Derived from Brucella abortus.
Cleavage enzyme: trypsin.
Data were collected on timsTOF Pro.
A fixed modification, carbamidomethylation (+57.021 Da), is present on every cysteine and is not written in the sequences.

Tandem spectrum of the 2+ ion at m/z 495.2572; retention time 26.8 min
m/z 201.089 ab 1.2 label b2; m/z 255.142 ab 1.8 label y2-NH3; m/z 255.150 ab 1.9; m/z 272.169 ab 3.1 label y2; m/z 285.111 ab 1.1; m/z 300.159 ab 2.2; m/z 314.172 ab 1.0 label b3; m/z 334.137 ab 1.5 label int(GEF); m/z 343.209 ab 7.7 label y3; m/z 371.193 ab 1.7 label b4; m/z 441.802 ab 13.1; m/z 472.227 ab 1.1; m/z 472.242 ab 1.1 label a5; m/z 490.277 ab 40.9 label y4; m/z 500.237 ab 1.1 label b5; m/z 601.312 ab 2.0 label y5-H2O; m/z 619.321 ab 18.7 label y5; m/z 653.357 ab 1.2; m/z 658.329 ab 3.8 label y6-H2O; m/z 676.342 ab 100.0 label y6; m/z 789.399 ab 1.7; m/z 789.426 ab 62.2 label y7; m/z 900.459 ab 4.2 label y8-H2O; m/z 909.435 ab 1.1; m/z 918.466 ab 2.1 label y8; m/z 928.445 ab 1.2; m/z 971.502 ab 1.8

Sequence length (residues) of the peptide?
The peptide has 9 residues.

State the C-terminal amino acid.
Arginine (R)

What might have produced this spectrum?
1. AELGEFAPR [0.99]

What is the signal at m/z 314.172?
The ion b3 accounts for m/z 314.172: the first 3 residues (AEL), charge 1+.

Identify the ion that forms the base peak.
The m/z 676.342 peak is y6, meaning the last 6 residues (GEFAPR), charge 1+.